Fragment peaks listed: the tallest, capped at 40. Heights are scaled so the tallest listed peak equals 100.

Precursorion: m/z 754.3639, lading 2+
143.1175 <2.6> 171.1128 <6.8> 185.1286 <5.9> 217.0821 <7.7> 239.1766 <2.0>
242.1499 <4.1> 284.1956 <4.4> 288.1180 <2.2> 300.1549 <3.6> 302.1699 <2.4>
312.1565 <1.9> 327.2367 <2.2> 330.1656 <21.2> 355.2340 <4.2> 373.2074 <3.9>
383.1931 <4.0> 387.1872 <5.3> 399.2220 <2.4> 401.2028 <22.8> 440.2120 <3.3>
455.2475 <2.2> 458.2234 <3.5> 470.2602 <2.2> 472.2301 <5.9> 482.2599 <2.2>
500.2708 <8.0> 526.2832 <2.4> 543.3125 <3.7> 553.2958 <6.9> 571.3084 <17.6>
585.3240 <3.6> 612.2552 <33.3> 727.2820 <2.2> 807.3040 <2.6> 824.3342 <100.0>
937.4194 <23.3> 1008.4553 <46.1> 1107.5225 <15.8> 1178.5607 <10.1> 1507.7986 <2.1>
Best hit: TDIAVAIPDGC[Carbamidomethyl]YGR (99%)
Modified residues: carbamidomethylation on C11; Theoretical neutral mass: 1506.7137 Da; Mass error: -0.3 ppm; Matched intensity: 91%; Cleavages seen: 8 of 13; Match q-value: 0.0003; Measured neutral mass: 1506.713 Da; Order not fixed by the main ion series: T1-D2, G10-R14
Fragment assignments:
824.3342: y7
1008.4553: y9
612.2552: y5
937.4194: y8
401.2028: b4
330.1656: b3
571.3084: b6
1107.5225: y10
1178.5607: y11
500.2708: b5
217.0821: b2
553.2958: b6-H2O
171.1128: internal AV
185.1286: internal IA
284.1956: internal IAV
355.2340: internal IAVA
242.1499: internal AVA
383.1931: b4-H2O
373.2074: a4
543.3125: a6
300.1549: internal DIA
807.3040: y7-NH3
143.1175: internal AV-CO
399.2220: internal DIAV
302.1699: a3
727.2820: y6
482.2599: b5-H2O
312.1565: b3-H2O

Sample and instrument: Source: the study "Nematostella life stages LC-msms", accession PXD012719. Sample organism: Nematostella vectensis. The digestion used trypsin. What were the spectra measured on? Q Exactive. Fragment peaks have been charge-reduced to 1+ wherever their charge could be determined.